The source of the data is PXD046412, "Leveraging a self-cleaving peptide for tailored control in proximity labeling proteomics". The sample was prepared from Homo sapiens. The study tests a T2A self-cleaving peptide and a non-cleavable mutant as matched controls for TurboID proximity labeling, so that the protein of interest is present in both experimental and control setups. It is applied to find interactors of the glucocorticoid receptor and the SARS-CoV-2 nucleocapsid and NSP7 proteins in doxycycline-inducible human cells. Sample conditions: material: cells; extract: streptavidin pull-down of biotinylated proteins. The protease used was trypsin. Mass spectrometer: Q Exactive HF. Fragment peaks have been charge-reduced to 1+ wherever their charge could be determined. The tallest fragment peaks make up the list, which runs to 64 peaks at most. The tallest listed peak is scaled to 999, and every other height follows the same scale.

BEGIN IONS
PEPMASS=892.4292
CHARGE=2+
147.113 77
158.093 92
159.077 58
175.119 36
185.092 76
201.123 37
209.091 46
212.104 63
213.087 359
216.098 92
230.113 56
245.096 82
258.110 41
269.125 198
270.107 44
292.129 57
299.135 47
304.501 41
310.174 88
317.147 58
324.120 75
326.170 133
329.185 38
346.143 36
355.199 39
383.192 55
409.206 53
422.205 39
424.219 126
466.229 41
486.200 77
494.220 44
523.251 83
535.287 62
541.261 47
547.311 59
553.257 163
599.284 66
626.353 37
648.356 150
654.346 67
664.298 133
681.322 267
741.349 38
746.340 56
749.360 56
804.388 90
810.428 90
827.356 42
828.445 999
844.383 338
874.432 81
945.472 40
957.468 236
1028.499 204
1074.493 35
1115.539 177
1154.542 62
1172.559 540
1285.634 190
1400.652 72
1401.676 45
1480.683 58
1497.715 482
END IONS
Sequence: GTQPDLGSALYQENYK, high
Modifications: none | Chemical formula: C78H118N20O28 | Calculated mass: 1782.8424 Da | Share of listed intensity explained: 63% | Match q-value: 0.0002 | Measured neutral mass: 1782.844 Da | Peptide ends: one end was not made by the enzyme | Order taken from the database: G1-T2
Labelled peaks:
147.11 → y1
159.08 → b2
185.09 → internal-PD-CO
212.10 → internal-TQ-H2O
213.09 → internal-PD
216.10 → internal-GSA
230.11 → internal-TQ
258.11 → internal-QE
269.13 → b3-H2O
270.11 → b3-NH3
292.13 → internal-YQ
310.17 → y2
326.17 → internal-PDL
383.19 → internal-PDLG
424.22 → y3
541.26 → internal-PDLGSA
553.26 → y4
664.30 → y5-NH3
681.32 → y5
749.36 → y13^2
804.39 → y14-H2O^2
827.36 → y6-NH3
844.38 → y6
957.47 → y7
1028.50 → y8
1115.54 → y9
1154.54 → y10-H2O
1172.56 → y10
1285.63 → y11
1400.65 → y12
1480.68 → y13-NH3
1497.72 → y13